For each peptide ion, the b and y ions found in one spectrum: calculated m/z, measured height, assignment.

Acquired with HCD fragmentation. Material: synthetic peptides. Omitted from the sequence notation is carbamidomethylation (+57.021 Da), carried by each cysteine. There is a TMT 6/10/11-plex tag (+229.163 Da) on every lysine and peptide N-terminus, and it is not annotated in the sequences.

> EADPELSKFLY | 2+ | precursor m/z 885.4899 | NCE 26
359.2128	7	b1
430.2499	5	b2
545.2769	100	b3
664.8768	9	b8²⁺
738.4109	21	b9²⁺
771.3722	4	b5
794.9530	46	b10²⁺
799.4915	2	y4
971.4883	2	b7
999.6076	5	y6
1225.7030	71	y8
1340.7300	4	y9
1411.7671	6	y10

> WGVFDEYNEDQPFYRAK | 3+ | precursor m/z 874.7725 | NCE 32
302.2106	2	y3²⁺
376.2757	24	y1
383.7423	3	y4²⁺
416.2495	32	b1
447.3128	33	y2
473.2710	37	b2
505.8029	21	y6²⁺
569.8322	100	y7²⁺
572.3394	47	b3
603.4139	5	y3
627.3456	9	y8²⁺
691.8669	3	y9²⁺
719.4078	20	b4
748.8884	5	y10²⁺
766.4773	6	y4
830.4200	10	y11²⁺
834.4348	68	b5
894.9413	24	y12²⁺
913.5457	6	y5
952.4548	6	y13²⁺
963.4774	49	b6
1010.5984	41	y6
1025.9890	15	y14²⁺
1075.5232	3	y15²⁺
1088.5023	2	b15²⁺
1104.0339	19	y16²⁺
1126.5406	15	b7
1138.6571	33	y7
1240.5836	10	b8
1253.6840	9	y8
1369.6262	5	b9
1382.7266	5	y9
1484.6532	35	b10
1496.7695	10	y10
1612.7117	6	b11
1659.8329	8	y11
1788.8755	5	y12
1903.9023	4	y13

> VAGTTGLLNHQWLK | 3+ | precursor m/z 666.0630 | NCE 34
329.2386	15	b1
376.2757	100	y1
400.2757	5	b2
402.2525	2	y4²⁺
457.2972	3	b3
470.7820	25	y5²⁺
489.3598	59	y2
527.8034	7	y6²⁺
558.3448	5	b4
584.3455	3	y7²⁺
597.3456	38	b10²⁺
659.3926	16	b5
661.3749	54	b11²⁺
675.4391	96	y3
716.4140	30	b6
754.4146	9	b12²⁺
803.4977	34	y4
810.9566	6	b13²⁺
829.4981	32	b7
834.4752	8	y13²⁺
940.5566	8	y5
942.5822	17	b8
1054.5995	5	y6
1056.6251	29	b9

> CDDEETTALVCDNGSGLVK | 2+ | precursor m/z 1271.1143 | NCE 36
376.2757	100	y1
390.2009	18	b1
475.3441	43	y2
505.2278	41	b2
588.4282	15	y3
620.2548	86	b3
645.4497	26	y4
732.4817	23	y5
749.2974	40	b4
789.5032	38	y6
878.3399	61	b5
903.5461	72	y7
979.3876	35	b6
1018.5731	17	y8
1080.4353	59	b7
1151.4724	78	b8
1178.6036	68	y9
1264.5565	85	b9
1277.6721	42	y10
1363.6249	42	b10
1390.7562	26	y11
1461.7933	18	y12
1523.6555	8	b11
1562.8409	14	y13
1638.6825	18	b12

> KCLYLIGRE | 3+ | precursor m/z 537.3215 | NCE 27
148.0604	10	y1
294.2177	29	b1²⁺
361.1830	12	y3
374.2330	32	b2²⁺
430.7751	62	b3²⁺
474.2671	21	y4
512.3067	86	b4²⁺
568.8488	100	b5²⁺
587.3511	23	y5
625.3907	62	b6²⁺
653.9015	27	b7²⁺
750.4145	29	y6
863.4985	11	y7
1023.5292	9	y8

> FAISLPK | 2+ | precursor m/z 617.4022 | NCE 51
376.2757	27	y1
377.2386	96	b1
448.2757	100	b2
473.3285	73	y2
561.3598	38	b3
586.4125	3	y3
648.3918	26	b4
673.4446	3	y4

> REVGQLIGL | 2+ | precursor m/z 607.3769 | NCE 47
132.1019	16	y1
189.1234	15	y2
302.2074	1	y3
336.2055	18	b4²⁺
400.2348	100	b5²⁺
456.7769	11	b6²⁺
513.3189	1	b7²⁺
515.3139	4	b2
671.4038	19	b4
799.4623	39	b5
912.5464	6	b6

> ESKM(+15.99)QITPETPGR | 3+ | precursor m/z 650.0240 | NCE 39
175.1190	72	y1
232.1404	5	y2
328.6718	11	y6²⁺
329.1932	60	y3
359.2128	45	b1
379.1956	2	y7²⁺
402.2550	36	b3²⁺
430.2408	100	y4
446.2448	12	b2
475.7727	10	b4²⁺
539.8020	31	b5²⁺
559.2834	8	y5
596.3440	24	b6²⁺
646.8679	23	b7²⁺
656.3362	94	y6
751.9136	1	y11²⁺
757.3839	31	y7
759.9155	7	b9²⁺
795.4296	3	y12²⁺
803.5027	3	b3
810.4394	2	b10²⁺
870.4680	14	y8
887.4765	2	b12²⁺
998.5266	8	y9

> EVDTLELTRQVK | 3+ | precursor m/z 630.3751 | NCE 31
359.2128	15	b1
376.2757	28	y1
380.2556	3	y4²⁺
430.7794	5	y5²⁺
458.2812	5	b2
475.3441	14	y2
487.3214	54	y6²⁺
551.8427	3	y7²⁺
573.3082	49	b3
603.4027	24	y3
608.3848	100	y8²⁺
643.8613	17	b9²⁺
658.9086	93	y9²⁺
674.3558	15	b4
707.8906	8	b10²⁺
716.4221	10	y10²⁺
757.4248	11	b11²⁺
765.9563	30	y11²⁺
787.4399	16	b5
916.4825	55	b6
1029.5665	14	b7
1130.6143	5	b8

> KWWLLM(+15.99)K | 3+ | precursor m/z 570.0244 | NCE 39
294.2177	29	b1²⁺
318.7012	1	y3²⁺
376.2757	30	y1
387.2574	43	b2²⁺
480.2970	100	b3²⁺
536.8391	88	b4²⁺
587.4281	13	b1
593.3810	36	b5²⁺
636.3952	12	y3
666.8987	3	b6²⁺
749.4792	6	y4
773.5074	6	b2
935.5586	2	y5
959.5867	5	b3
1072.6708	4	b4
1121.6379	2	y6
1185.7549	3	b5
1332.7903	3	b6

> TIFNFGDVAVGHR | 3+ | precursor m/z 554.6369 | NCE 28
175.1190	9	y1
185.1033	2	y3²⁺
234.6375	6	y4²⁺
270.1561	12	y5²⁺
312.1779	6	y2
319.6903	16	y6²⁺
331.2179	3	b1
369.1993	47	y3
377.2037	6	y7²⁺
405.7145	11	y8²⁺
444.3019	36	b2
468.2677	53	y4
479.2487	13	y9²⁺
536.2701	3	y10²⁺
539.3049	100	y5
591.3704	32	b3
638.3733	24	y6
705.4133	84	b4
744.3959	1	b12²⁺
753.4002	23	y7
810.4217	40	y8
852.4817	7	b5
909.5032	4	b6
957.4901	5	y9
1024.5302	35	b7
1123.5985	2	b8
1194.6356	2	b9

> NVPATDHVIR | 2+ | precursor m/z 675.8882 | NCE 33
175.1190	23	y1
288.2030	3	y2
344.2131	43	b1
387.2714	3	y3
443.2816	57	b2
454.7511	1	y8²⁺
482.7561	29	b7²⁺
524.3303	100	y4
532.2903	18	b8²⁺
588.8323	6	b9²⁺
611.3714	2	b4
639.3573	2	y5
712.4191	3	b5
740.4050	2	y6
811.4421	2	y7
827.4460	54	b6
908.4948	49	y8
964.5049	4	b7
1007.5632	8	y9
1063.5734	4	b8
1176.6575	7	b9

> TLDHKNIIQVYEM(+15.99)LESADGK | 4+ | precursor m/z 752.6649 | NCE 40
331.2179	6	b1
348.6975	3	b4²⁺
351.8867	5	b5³⁺
376.2757	30	y1
389.9011	48	b6³⁺
427.5957	41	b7³⁺
433.2972	91	y2
444.3019	4	b2
465.2904	25	b8³⁺
507.9766	72	b9³⁺
527.3265	10	b5²⁺
540.9995	28	b10³⁺
548.3242	57	y3
559.3289	31	b3
584.3480	34	b6²⁺
595.3539	4	b11³⁺
619.3613	30	y4
638.3681	3	b12³⁺
640.8900	53	b7²⁺
687.3799	2	b13³⁺
696.3878	5	b4
697.4320	60	b8²⁺
706.3933	66	y5
761.4613	100	b9²⁺
810.9955	40	b10²⁺
835.4359	27	y6
892.5272	15	b11²⁺
948.5200	10	y7
957.0485	29	b12²⁺
1030.5662	4	b13²⁺